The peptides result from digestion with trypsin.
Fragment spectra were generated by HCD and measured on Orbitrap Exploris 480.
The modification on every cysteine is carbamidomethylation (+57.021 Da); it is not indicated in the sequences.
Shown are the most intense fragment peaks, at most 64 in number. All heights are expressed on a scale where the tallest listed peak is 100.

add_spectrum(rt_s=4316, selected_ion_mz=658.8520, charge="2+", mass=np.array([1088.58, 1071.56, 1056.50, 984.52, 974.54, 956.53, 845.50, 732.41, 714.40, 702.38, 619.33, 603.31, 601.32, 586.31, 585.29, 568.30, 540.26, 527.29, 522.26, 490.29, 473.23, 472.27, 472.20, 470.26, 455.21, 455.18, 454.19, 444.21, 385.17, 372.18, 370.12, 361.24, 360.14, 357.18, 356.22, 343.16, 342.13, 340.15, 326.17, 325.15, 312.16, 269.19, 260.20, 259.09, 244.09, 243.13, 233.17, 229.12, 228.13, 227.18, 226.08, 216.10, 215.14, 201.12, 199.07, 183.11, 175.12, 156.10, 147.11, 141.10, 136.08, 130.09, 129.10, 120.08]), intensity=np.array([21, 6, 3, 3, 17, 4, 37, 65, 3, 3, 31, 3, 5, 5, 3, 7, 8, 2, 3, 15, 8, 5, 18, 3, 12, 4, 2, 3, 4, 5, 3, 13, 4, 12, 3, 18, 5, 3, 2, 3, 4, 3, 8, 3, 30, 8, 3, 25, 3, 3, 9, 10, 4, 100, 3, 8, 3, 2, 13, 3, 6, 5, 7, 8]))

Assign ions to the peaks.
[(147.11, "y_1 +K"), (260.20, "y_2 +I"), (361.24, "y_3 +T"), (490.29, "y_4 +E"), (619.33, "y_5 +E"), (732.41, "y_6 +I"), (845.50, "y_7 +I"), (974.54, "y_8 +E"), (1088.58, "y_9 +N"), (229.12, "b_2 +DL"), (343.16, "b_3 +N"), (472.20, "b_4 +E"), (585.29, "b_5 +I"), (129.10, "y_1-H2O"), (130.09, "y_1-NH3"), (472.27, "y_4-H2O"), (601.32, "y_5-H2O"), (714.40, "y_6-H2O"), (956.53, "y_8-H2O"), (1071.56, "y_9-NH3"), (325.15, "b_3-H2O"), (454.19, "b_4-H2O"), (455.18, "b_4-NH3"), (201.12, "a_2"), (444.21, "a_4"), (215.14, "internal-TI"), (216.10, "internal-NE-CO"), (226.08, "internal-NE-H2O"), (227.18, "internal-II"), (228.13, "internal-LN"), (243.13, "internal-EI"), (244.09, "internal-NE"), (259.09, "internal-EE"), (342.13, "internal-EET-H2O"), (356.22, "internal-EII"), (357.18, "internal-LNE"), (360.14, "internal-EET"), (372.18, "internal-IEE"), (470.26, "internal-LNEI"), (473.23, "internal-IEET")]

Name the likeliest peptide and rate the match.
1. DLNEIIEETIK | 99%